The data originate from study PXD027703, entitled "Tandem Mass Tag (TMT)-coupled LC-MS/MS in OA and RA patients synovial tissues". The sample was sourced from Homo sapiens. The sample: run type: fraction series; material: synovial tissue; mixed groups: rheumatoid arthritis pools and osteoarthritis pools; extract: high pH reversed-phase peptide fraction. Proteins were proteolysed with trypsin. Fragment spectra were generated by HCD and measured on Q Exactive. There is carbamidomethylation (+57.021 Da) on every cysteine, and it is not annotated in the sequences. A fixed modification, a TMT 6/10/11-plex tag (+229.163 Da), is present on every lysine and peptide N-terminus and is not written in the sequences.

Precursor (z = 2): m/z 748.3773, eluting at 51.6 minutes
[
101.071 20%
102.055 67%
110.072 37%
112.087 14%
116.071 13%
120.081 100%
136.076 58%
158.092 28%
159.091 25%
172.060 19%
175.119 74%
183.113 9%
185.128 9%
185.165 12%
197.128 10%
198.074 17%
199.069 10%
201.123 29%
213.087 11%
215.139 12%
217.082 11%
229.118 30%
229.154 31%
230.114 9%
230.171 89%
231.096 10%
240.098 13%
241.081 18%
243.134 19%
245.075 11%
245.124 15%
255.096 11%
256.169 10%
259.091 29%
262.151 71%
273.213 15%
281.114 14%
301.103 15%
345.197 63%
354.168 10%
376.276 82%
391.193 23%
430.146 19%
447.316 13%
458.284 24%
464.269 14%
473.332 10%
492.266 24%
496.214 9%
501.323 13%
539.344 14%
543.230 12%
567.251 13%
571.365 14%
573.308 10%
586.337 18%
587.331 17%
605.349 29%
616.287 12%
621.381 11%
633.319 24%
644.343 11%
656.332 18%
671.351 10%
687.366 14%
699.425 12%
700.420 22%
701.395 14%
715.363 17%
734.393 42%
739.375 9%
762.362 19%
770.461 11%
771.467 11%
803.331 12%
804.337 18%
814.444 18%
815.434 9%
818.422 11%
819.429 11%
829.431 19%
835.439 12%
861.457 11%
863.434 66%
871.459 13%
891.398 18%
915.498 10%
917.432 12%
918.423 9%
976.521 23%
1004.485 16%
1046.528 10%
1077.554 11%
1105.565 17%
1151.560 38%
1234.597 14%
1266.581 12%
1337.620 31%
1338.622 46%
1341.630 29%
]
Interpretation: DFLEELEESR (very high)
PTMs: only the fixed ones
Molecular formula: C62[13C]4H103N14[15N]O24
Calculated mass: 1494.7405 Da
Mass error: -0.3 ppm
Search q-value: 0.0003
Organism: Homo sapiens
Observed mass: 1494.740 Da
Order taken from the database: none
Peak identities:
m/z 175.119: y1
m/z 262.151: y2
m/z 391.193: y3
m/z 633.319: y5
m/z 762.362: y6
m/z 891.398: y7
m/z 1004.485: y8
m/z 1151.560: y9
m/z 345.197: b1
m/z 492.266: b2
m/z 605.349: b3
m/z 734.393: b4
m/z 863.434: b5
m/z 976.521: b6
m/z 1105.565: b7
m/z 1234.597: b8
m/z 158.092: y1-NH3
m/z 245.124: y2-NH3
m/z 616.287: y5-NH3
m/z 464.269: a2
m/z 835.439: a5
m/z 739.375: precursor-H2O^2
m/z 102.055: imm(E)
m/z 112.087: imm(R-NH3)
m/z 120.081: imm(F)
m/z 230.171: tag ion